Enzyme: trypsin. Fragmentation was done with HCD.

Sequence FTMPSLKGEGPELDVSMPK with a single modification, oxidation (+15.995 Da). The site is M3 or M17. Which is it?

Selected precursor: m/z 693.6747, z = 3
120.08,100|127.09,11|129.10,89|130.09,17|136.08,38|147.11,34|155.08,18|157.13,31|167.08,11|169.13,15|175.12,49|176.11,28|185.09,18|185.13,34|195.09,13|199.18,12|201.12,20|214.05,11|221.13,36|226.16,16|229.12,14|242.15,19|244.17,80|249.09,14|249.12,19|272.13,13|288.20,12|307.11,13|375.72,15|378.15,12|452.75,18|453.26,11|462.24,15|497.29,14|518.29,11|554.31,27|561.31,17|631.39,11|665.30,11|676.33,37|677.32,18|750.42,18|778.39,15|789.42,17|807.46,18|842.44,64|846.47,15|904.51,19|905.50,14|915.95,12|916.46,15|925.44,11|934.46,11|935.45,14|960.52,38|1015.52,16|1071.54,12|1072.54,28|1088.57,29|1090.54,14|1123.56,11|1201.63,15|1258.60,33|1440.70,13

Result: site M3, FTM(ox)PSLKGEGPELDVSMPK. The observation of y6 at 676.33, y16(2+) at 842.44 and y12 at 1258.60 is consistent with M3 and inconsistent with M17.

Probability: 99%
Fragment assignments:
120.08  imm F
129.10  y1-H2O
130.09  y1-NH3
147.11  y1
221.13  a2
226.16  y2-H2O
244.17  y2
249.12  b2
378.15  b3-H2O
462.24  y4
561.31  y5
676.33  y6
789.42  y7
842.44  y16(2+)
915.95  y17(2+)
1015.52  y9
1072.54  y10
1258.60  y12
Looks chimeric with: ALLQNNTLTELR/2 at m/z 693.39, with y1 175.12, b2 185.13, y2 288.20, y4 518.29, y7 846.47, y8 960.52, y9 1088.57